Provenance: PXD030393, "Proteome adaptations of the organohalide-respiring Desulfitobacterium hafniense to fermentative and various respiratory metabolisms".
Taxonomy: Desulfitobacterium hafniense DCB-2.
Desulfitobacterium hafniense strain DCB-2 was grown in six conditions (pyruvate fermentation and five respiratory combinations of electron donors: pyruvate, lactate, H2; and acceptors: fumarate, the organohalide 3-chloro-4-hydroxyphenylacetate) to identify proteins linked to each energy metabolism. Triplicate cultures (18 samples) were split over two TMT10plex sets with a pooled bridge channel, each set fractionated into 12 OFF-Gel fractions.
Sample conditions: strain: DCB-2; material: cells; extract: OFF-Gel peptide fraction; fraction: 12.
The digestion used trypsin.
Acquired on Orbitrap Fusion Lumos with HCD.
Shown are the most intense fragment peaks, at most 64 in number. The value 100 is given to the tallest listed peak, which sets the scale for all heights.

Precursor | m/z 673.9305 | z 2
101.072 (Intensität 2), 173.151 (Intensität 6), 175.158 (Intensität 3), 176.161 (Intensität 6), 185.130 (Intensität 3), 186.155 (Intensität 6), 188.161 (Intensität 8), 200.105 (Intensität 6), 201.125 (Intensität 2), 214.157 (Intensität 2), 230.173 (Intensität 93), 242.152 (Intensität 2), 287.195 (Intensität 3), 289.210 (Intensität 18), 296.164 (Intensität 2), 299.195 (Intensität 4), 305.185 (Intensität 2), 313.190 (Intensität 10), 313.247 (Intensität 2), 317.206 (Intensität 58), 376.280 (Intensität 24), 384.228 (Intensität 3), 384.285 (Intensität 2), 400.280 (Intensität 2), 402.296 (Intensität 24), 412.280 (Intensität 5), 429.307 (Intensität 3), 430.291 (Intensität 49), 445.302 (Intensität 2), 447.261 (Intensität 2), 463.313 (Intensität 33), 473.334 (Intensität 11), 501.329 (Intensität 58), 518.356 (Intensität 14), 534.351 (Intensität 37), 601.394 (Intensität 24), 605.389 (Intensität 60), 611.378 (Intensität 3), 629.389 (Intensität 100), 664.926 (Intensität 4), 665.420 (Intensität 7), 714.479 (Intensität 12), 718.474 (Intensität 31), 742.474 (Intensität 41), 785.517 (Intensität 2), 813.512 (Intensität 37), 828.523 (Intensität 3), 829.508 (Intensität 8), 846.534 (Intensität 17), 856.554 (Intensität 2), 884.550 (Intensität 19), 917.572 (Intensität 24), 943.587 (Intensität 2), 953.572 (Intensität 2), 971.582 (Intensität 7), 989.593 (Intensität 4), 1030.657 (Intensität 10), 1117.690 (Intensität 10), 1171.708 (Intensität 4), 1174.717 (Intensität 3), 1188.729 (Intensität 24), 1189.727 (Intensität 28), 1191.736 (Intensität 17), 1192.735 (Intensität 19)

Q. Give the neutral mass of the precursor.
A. The neutral mass is 1345.846 Da, from (m/z − 1.00728) × 2.

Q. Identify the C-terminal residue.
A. K (lysine).

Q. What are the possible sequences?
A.
- (+229.16)-SLAQIAASK(+229.16) (99%)

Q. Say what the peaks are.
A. immonium Q 101.072, int. LA 185.130, int. AQ 200.105, int. QI-CO 214.157, tag ion 230.173, int. QI 242.152, a1 289.210, int. LAQ 313.190, b1 317.206, y1 376.280, int. AQIA 384.228, a2 402.296, b2-H2O 412.280, b2 430.291, y2-H2O 445.302, y2 463.313, a3 473.334, b3 501.329, y3 534.351, a4 601.394, y4 605.389, b4-H2O 611.378, b4 629.389, parent-H2O^2 664.926, parent-NH3^2 665.420, a5 714.479, y5 718.474, b5 742.474, a6 785.517, b6 813.512, y6-H2O 828.523, y6-NH3 829.508, y6 846.534, a7 856.554, b7 884.550, y7 917.572, a8 943.587, b8-H2O 953.572, b8 971.582, y8 1030.657

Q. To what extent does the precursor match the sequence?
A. With a calculated m/z of 673.9240, the error comes to +9.6 ppm.

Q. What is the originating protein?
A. Gamma-glutamyltransferase (Dhaf_3867, B8FS95), residues 204 to 212.

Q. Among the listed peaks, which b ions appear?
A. b1, b2, b3, b4, b5, b6, b7 and b8.